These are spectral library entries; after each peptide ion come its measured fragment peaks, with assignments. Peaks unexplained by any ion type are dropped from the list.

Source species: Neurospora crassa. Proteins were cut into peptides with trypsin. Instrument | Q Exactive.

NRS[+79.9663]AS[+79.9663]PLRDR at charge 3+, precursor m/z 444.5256
#1 112.087 (284) "R-NH3 immonium"
#2 158.093 (49) "y1-NH3"
#3 175.119 (865) "y1"
#4 223.626 (39) "y3^2+"
#5 254.125 (182) "b2-NH3"
#6 271.152 (161) "b2"
#7 290.146 (164) "y2"
#8 319.690 (54) "y5-H2O^2+"
#9 320.184 (157) "y5-NH3^2+"
#10 328.696 (1000) "y5^2+"
#11 340.173 (144) "b3-H3PO4"
#12 363.204 (187) "y6-H3PO4^2+"
#13 398.725 (230) "y7-H3PO4^2+"
#14 411.211 (120) "b4-H3PO4"
#15 411.867 (169) "p-H3PO4^3+"
#16 429.221 (289) "y3-NH3"
#17 446.249 (52) "y3"
#18 542.306 (318) "y4-NH3"
#19 578.207 (124) "b5-H3PO4"
#20 639.357 (48) "y5-NH3"
Conf.: 99%

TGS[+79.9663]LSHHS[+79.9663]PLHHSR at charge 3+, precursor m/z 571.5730
#1 110.072 (1000) "H immonium"
#2 112.088 (128) "R-NH3 immonium"
#3 131.082 (81) "a2"
#4 157.110 (24) "y1-H2O"
#5 158.093 (76) "y1-NH3"
#6 159.077 (69) "b2"
#7 175.119 (411) "y1"
#8 200.105 (93) "y3^2+"
#9 228.099 (88) "b3-H3PO4"
#10 262.152 (51) "y2"
#11 268.639 (84) "y4^2+"
#12 373.707 (28) "y6^2+"
#13 399.210 (180) "y3"
#14 476.747 (169) "y8-H3PO4^2+"
#15 518.260 (24) "y4-H2O"
#16 536.271 (118) "y4"
#17 545.276 (64) "y9-H3PO4^2+"
#18 588.792 (70) "y10-H3PO4^2+"
#19 746.400 (70) "y6"
#20 815.428 (29) "y7-H3PO4"
#21 952.483 (55) "y8-H3PO4"
Conf.: 95%

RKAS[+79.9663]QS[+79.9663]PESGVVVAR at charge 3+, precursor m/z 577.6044
#1 101.072 (227) "Q immonium"
#2 102.056 (67) "E immonium"
#3 112.087 (294) "R-NH3 immonium"
#4 158.092 (236) "y1-NH3"
#5 175.119 (1000) "y1"
#6 229.129 (59) "y2-NH3"
#7 246.156 (60) "y2"
#8 345.225 (68) "y3"
#9 444.295 (325) "y4"
#10 553.326 (71) "b5-H3PO4"
#11 600.386 (240) "y6"
#12 687.417 (505) "y7"
#13 816.456 (116) "y8"
#14 913.517 (141) "y9"
Conf.: 99%

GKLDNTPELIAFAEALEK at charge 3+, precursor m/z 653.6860
#1 102.055 (92) "E immonium"
#2 120.081 (1000) "F immonium"
#3 129.103 (717) "y1-H2O"
#4 130.087 (151) "y1-NH3"
#5 141.103 (38) "b3-H2O^2+"
#6 147.113 (236) "y1"
#7 186.123 (122) "b2"
#8 199.108 (96) "b4-NH3^2+"
#9 258.145 (147) "y2-H2O"
#10 272.125 (202) "internal AEA"
#11 276.156 (145) "y2"
#12 290.151 (54) "internal AFA"
#13 314.173 (63) "internal EAL"
#14 340.188 (141) "internal PEL"
#15 348.156 (88) "internal FAE"
#16 385.210 (56) "internal AEAL"
#17 389.240 (144) "y3"
#18 414.235 (42) "b4"
#19 419.193 (133) "internal AFAE"
#20 460.277 (182) "y4"
#21 476.245 (40) "b9-NH3^2+"
#22 571.310 (43) "y5-H2O"
#23 589.321 (164) "y5"
#24 611.311 (65) "b6-H2O"
#25 629.325 (97) "b6"
#26 660.359 (273) "y6"
#27 807.427 (258) "y7"
#28 837.413 (46) "b8-H2O"
#29 838.402 (55) "b8-NH3"
#30 855.422 (221) "b8"
#31 878.463 (262) "y8"
#32 950.497 (59) "b9-H2O"
#33 951.480 (71) "b9-NH3"
#34 968.504 (214) "b9"
#35 991.546 (56) "y9"
Conf.: 99%